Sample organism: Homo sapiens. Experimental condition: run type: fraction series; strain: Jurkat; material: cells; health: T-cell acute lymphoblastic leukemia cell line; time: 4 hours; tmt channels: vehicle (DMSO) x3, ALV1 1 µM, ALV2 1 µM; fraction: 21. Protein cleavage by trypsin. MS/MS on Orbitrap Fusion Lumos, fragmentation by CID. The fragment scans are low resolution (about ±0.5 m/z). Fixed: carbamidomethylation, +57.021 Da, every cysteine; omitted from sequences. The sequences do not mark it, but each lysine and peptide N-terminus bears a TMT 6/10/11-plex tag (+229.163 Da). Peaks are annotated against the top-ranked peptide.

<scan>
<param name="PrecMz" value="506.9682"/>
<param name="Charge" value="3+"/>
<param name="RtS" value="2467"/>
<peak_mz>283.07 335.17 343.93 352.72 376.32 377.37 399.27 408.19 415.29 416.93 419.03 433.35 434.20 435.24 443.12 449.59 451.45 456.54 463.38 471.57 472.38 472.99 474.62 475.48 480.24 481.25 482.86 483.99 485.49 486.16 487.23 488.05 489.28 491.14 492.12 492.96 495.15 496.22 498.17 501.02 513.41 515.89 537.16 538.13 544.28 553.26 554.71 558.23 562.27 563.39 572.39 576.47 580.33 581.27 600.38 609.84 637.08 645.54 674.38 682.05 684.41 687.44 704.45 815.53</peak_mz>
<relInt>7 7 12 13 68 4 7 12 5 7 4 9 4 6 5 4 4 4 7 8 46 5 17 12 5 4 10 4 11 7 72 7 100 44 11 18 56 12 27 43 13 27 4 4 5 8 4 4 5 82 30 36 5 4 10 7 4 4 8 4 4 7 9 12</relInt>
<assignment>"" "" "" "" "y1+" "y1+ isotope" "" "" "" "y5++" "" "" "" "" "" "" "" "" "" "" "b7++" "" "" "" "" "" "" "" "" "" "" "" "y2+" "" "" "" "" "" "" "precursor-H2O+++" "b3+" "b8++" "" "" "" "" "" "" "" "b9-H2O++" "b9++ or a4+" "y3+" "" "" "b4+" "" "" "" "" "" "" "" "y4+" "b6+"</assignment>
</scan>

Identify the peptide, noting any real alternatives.
SPVSSQQSLK
How sure: 0.99
Competing matches: -

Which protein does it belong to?
GRIP and coiled-coil domain-containing protein 2 (GCC2, Q8IWJ2), residues 1483 to 1492.

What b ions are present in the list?
b3, b4, b6, b7 and b8.